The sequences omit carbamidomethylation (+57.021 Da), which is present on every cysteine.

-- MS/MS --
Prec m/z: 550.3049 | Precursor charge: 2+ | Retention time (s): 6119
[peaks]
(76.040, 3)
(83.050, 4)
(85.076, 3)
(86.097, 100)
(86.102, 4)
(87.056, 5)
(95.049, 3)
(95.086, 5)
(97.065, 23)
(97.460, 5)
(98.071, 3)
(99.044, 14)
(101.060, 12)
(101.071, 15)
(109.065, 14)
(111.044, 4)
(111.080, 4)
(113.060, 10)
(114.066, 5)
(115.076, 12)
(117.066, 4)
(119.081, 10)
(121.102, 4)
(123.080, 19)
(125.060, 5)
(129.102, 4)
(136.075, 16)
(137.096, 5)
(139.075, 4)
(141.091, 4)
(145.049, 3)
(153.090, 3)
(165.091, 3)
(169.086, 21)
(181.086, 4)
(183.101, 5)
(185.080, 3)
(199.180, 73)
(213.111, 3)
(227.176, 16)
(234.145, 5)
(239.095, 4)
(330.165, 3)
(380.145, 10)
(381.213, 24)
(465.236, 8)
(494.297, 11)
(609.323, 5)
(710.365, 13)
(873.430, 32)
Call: LIYTDIFSK
Est. probability: 0.99
Modified residues: none
Theoretical neutral mass: 1098.5961 Da
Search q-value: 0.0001
Protein: ADP-ribosylation factor-like protein 2-binding protein (CHLRE_19g751247v5, A0A2K3CNH1)
Position in protein: 77-85
Observed mass: 1098.595 Da
Order not fixed by the main ion series: S8-K9
Fragment matches: 86.097 [immonium L/I] | 129.102 [y1-H2O+] | 136.075 [immonium Y] | 199.180 [a2+] | 227.176 [b2+] | 234.145 [y2+] | 330.165 [int TDI] | 380.145 [int YTD] | 381.213 [y3+] | 494.297 [y4+] | 609.323 [y5+] | 710.365 [y6+] | 873.430 [y7+]

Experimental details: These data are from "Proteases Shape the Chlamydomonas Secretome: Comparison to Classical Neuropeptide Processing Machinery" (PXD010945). The origin of the sample is Chlamydomonas reinhardtii. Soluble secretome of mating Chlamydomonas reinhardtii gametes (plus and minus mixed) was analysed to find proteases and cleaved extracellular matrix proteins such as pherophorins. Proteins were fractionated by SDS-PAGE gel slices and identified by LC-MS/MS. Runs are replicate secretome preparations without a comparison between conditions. The sample: material: soluble secretome of mating gametes; extract: SDS-PAGE gel slice, tryptic digest. The proteins underwent trypsin digestion. Which instrument? Orbitrap Fusion.